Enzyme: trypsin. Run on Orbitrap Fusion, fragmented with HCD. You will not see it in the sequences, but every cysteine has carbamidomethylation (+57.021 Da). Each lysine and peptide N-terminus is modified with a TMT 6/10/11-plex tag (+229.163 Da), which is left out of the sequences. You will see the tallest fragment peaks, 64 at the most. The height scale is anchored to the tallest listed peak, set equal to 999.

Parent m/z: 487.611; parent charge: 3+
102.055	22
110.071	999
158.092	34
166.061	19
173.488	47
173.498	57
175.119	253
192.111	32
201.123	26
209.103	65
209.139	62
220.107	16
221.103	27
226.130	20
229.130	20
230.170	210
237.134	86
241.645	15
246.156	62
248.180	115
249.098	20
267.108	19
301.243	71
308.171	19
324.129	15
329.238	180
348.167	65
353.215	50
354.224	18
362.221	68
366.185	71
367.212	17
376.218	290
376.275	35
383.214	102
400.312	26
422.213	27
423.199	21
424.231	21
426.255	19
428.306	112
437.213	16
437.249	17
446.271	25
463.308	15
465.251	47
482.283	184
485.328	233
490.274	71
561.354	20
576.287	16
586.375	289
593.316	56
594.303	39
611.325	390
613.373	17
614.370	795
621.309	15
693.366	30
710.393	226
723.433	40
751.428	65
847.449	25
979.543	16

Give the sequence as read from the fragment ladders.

With m/z 487.611 and charge 3+, the precursor has a neutral mass of 1459.811 Da.

The y ions, taken from the C-terminus, build up from water plus a proton (19.018):
y1 175.119: +156.101 = R
y2 246.156: +71.037 = A
y3 383.214: +137.058 = H
y4 482.283: +99.069 = V
y5 611.325: +129.042 = E
y6 710.393: +99.068 = V
y7 847.449: +137.056 = H
From the final y ion to the whole peptide (MH+): 613.37 = an open gap

b ions, from the N-terminus, starting at a proton (1.007):
b1 329.238: +328.231 = V with the terminal +229.16
b2 428.306: +99.068 = V
b3 485.328: +57.022 = G
b4 614.370: +129.042 = E
b5 751.428: +137.058 = H
b7 979.543: +228.115 = a gap consistent with D + L/I, or E + V

Match: VVGEHVEVHAR, calculated mass 1459.810 Da.

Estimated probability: 99%
Fragment matches: 110.071 imm(H) | 614.370 b4 | 611.325 y5 | 376.218 b5^2 | 586.375 a4 | 175.119 y1 | 485.328 b3 | 710.393 y6 | 230.170 cleaved tag | 482.283 y4 | 329.238 b1 | 428.306 b2 | 383.214 y3 | 237.134 int. HV | 366.185 y3-NH3 | 301.243 a1 | 490.274 b7^2 | 751.428 b5 | 209.103 int. HA | 209.139 int. HV-CO | 246.156 y2 | 593.316 y5-H2O | 465.251 y4-NH3 | 723.433 a5 | 594.303 y5-NH3 | 158.092 y1-NH3 | 192.111 y3^2 | 693.366 y6-NH3 | 400.312 a2 | 847.449 y7 | 102.055 imm(E) | 424.231 y7^2 | 423.199 int. VGEH | 249.098 int. EH-H2O | 229.130 y2-NH3 | 308.171 int. VHA | 267.108 int. EH | 367.212 b5-H2O^2 | 437.213 int. EVHA | 979.543 b7 | 324.129 int. GEH | 241.645 y4^2